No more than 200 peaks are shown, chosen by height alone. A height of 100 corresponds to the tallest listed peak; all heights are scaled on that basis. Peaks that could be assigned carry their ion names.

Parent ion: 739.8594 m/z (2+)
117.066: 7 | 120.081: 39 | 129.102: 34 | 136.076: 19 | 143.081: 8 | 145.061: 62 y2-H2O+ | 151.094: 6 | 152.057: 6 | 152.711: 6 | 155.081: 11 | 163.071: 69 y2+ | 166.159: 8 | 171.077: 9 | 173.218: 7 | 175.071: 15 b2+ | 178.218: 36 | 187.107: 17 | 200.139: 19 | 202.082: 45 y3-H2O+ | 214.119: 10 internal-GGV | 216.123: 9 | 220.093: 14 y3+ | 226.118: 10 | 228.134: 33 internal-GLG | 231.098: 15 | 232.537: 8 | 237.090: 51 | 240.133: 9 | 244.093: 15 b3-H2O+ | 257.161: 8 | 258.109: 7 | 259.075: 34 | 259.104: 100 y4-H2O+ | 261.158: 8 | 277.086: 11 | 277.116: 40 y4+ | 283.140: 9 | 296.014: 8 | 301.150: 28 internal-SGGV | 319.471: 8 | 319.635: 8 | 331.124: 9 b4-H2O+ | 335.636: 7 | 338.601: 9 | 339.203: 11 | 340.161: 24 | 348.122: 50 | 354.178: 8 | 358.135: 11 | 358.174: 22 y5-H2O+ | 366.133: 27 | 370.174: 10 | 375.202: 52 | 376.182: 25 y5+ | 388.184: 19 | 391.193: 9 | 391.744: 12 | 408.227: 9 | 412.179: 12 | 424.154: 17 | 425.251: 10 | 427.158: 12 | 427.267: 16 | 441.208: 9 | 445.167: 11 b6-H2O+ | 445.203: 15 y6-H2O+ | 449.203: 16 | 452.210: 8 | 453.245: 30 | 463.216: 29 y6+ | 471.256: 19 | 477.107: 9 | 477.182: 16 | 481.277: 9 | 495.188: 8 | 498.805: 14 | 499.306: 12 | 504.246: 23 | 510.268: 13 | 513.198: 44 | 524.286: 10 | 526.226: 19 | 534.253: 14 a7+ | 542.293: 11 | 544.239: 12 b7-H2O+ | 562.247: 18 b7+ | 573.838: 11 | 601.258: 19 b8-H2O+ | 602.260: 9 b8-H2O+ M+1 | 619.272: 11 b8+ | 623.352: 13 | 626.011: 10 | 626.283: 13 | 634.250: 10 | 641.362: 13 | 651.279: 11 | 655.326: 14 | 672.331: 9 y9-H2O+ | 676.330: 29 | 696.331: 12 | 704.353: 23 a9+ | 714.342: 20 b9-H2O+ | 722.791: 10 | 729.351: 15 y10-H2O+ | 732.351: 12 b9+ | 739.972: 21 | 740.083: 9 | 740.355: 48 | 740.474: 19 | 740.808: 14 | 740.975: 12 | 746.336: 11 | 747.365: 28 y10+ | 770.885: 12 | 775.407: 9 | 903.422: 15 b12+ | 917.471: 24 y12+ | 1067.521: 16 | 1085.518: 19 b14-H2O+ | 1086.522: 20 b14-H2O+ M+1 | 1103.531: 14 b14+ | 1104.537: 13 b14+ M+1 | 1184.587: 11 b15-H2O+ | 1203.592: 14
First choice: SSSSGGVGLGGGLSVGGSG [high, 99%]
Elemental formula: C58H99N19O26 | Theoretical neutral mass: 1477.7009 Da | Error: +2.3 ppm | Matched intensity: 38% | Species: Homo sapiens | Order not shown by the fragments: S3-V7, S18-G19

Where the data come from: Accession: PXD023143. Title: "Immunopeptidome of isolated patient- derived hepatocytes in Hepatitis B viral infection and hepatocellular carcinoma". Source organism: Homo sapiens. Sample conditions: extract: HLA-I bound peptides (immunoprecipitation). Keep in mind that nobody digested this sample with a protease before measuring it. Acquisition details: instrument Orbitrap Fusion Lumos, fragmentation HCD.